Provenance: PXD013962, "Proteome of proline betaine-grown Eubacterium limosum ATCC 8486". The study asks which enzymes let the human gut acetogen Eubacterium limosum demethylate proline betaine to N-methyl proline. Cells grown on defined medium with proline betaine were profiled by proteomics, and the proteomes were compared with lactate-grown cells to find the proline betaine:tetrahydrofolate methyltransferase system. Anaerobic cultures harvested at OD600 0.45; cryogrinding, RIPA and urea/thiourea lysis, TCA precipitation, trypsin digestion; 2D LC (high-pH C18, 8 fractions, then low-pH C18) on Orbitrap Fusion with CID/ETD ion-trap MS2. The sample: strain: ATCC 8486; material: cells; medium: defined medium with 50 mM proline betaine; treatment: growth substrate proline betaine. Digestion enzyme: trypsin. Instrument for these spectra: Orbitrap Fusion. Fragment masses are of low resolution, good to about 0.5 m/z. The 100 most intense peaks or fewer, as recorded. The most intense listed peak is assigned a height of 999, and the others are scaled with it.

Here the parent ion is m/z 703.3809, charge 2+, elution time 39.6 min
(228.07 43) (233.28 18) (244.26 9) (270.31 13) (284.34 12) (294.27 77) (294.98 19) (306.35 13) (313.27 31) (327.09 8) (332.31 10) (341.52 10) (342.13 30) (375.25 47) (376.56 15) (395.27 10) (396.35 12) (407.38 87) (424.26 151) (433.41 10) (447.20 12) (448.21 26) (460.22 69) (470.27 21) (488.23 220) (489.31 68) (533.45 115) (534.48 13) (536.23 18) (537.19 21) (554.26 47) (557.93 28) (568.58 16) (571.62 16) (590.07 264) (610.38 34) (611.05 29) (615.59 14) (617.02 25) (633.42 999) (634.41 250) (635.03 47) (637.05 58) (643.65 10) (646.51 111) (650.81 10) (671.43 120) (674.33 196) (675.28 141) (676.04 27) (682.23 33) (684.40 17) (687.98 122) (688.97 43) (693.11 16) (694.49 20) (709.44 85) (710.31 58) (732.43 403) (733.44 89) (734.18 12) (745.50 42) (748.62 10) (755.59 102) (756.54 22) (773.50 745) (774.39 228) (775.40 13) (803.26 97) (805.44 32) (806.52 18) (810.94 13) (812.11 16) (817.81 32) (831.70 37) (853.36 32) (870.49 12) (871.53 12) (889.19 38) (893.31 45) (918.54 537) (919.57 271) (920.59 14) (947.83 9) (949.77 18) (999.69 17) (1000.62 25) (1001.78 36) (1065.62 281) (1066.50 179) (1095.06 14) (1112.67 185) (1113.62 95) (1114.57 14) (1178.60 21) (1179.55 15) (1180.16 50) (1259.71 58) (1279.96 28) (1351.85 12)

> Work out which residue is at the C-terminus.
It is lysine (K).

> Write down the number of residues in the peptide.
Number of residues: 12.

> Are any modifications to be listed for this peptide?
Yes - oxidation on M5.

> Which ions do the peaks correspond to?
294.27 is y(2)+; 407.38 is y(3)+; 633.42 is y(5)+; 732.43 is y(6)+; 918.54 is y(7)+; 1065.62 is y(8)+; 533.45 is y(8)++; 1178.60 is y(9)+; 590.07 is y(9)++; 646.51 is y(10)++; 228.07 is b(3)+; 488.23 is b(5)+; 674.33 is b(6)+; 773.50 is b(7)+; 1112.67 is b(10)+; 1259.71 is b(11)+; 470.27 is b(5)-H2O+; 755.59 is b(7)-H2O+; 313.27 is a(4)+; 460.22 is a(5)+; 745.50 is a(7)+; 694.49 is p-H2O++; 489.31 is b(5)+ isotope; 634.41 is y(5)+ isotope; 733.44 is y(6)+ isotope; 756.54 is b(7)-H2O+ isotope; 774.39 is b(7)+ isotope; 919.57 is y(7)+ isotope; 1066.50 is y(8)+ isotope; 1113.62 is b(10)+ isotope; 1179.55 is y(9)+ isotope

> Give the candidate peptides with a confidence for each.
GGILM[Oxidation]WVPEIFK [99%]